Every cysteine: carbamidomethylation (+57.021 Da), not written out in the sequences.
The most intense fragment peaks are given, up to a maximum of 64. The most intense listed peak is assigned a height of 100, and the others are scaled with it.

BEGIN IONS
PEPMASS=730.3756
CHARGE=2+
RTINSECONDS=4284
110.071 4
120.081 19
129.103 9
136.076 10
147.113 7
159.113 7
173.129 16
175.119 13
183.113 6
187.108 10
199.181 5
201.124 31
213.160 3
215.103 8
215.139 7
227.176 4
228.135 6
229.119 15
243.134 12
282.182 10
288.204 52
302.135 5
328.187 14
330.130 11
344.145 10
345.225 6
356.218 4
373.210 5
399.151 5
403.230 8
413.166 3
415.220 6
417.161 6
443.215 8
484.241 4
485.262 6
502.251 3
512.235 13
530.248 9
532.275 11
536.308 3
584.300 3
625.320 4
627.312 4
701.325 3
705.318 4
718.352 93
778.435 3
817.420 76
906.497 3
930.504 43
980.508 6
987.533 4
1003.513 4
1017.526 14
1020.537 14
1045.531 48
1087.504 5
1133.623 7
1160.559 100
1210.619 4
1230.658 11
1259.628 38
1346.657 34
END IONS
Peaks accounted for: y1 (175.119), y2 (288.204), y3 (403.230), y4 (532.275), y5 (718.352), y6 (817.420), y7 (930.504), y8 (1045.531), y9 (1160.559), y10 (1259.628), y11 (1346.657), b2 (201.124), b4 (415.220), b5 (530.248), y5-NH3 (701.325), b2-H2O (183.113), b3-H2O (282.182), b5-H2O (512.235), b6-H2O (625.320), a2 (173.129), a5 (502.251), int SV-CO (159.113), int SV (187.108), int LV (213.160), int DL (229.119), int SVD (302.135), int VDD (330.130), int DDL (344.145), int SVDD (417.161), int VDDL (443.215)
Best match: LSVDDLVWEDIR [confident]
Error: +0.8 ppm
Bonds covered: 11 of 11
Observed mass: 1458.737 Da
Likely interfering peptide: VDLLNQEIEFLK, 2+, precursor 730.90. Ions: y1 (147.113), b2 (215.103), b3 (328.187), y4 (536.308), y6 (778.435), y7 (906.497), y8 (1020.537), y9 (1133.623)

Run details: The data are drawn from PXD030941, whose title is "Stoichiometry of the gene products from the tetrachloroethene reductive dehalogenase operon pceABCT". Cleaved with trypsin. Source instrument: Orbitrap Exploris 480.